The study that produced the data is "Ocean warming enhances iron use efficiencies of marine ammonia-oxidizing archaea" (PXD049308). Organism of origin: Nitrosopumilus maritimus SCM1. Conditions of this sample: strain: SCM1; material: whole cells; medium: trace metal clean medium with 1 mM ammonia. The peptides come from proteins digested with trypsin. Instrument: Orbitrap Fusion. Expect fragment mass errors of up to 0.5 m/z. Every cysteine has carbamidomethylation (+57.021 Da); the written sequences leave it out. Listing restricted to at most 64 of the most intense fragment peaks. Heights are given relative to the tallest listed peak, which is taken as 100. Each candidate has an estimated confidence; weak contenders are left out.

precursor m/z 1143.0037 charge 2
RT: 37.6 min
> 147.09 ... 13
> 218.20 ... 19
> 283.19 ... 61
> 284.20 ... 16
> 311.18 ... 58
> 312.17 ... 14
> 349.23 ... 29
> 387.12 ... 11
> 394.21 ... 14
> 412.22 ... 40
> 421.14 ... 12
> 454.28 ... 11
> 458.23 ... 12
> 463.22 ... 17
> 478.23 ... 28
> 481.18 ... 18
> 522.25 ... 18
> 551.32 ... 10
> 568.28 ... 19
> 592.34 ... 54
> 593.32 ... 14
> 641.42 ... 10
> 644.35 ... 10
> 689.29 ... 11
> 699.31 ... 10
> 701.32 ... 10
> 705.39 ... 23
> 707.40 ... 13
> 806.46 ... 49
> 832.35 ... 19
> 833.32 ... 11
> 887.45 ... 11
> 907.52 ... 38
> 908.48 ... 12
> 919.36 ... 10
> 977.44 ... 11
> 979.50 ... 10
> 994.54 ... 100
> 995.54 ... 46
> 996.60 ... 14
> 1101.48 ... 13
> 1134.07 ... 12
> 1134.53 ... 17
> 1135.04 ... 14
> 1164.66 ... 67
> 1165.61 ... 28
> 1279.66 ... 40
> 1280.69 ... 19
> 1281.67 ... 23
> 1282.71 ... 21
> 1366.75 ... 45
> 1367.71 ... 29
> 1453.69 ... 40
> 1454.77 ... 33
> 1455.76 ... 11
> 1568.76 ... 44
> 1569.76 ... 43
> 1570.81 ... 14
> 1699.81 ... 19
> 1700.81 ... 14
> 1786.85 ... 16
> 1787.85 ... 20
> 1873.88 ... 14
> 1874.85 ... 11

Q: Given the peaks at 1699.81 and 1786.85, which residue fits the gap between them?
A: The observed gap, 87.04, agrees with the residue mass of serine (S), 87.03.

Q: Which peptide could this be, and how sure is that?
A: YFTSSMDSSDGLSTTLNEMAK
Assignment confidence: secure, 99%

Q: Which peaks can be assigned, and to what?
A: y1 = 147.09 | y2 = 218.20 | a2 = 283.19 | b2 = 311.18 | y3 = 349.23 | b3-18 = 394.21 | b3 = 412.22 | y4 = 478.23 | b4-18 = 481.18 | b5-18 = 568.28 | y5 = 592.34 | y5 13C = 593.32 | a6 = 689.29 | b6-18 = 699.31 | y6 = 705.39 | y7 = 806.46 | b7 = 832.35 | b7 13C = 833.32 | y8 = 907.52 | y8 13C = 908.48 | b8 = 919.36 | y9-17 = 977.44 | y9 = 994.54 | y9 13C = 995.54 | p-18^2 = 1134.07 | y11 = 1164.66 | y11 13C = 1165.61 | y12 = 1279.66 | y12 13C = 1280.69 | y13 = 1366.75 | y13 13C = 1367.71 | y14 = 1453.69 | y14 13C = 1454.77 | y15 = 1568.76 | y15 13C = 1569.76 | y16 = 1699.81 | y16 13C = 1700.81 | y17 = 1786.85 | y17 13C = 1787.85 | y18 = 1873.88 | y18 13C = 1874.85

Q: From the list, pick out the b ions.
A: b2, b3, b7 and b8.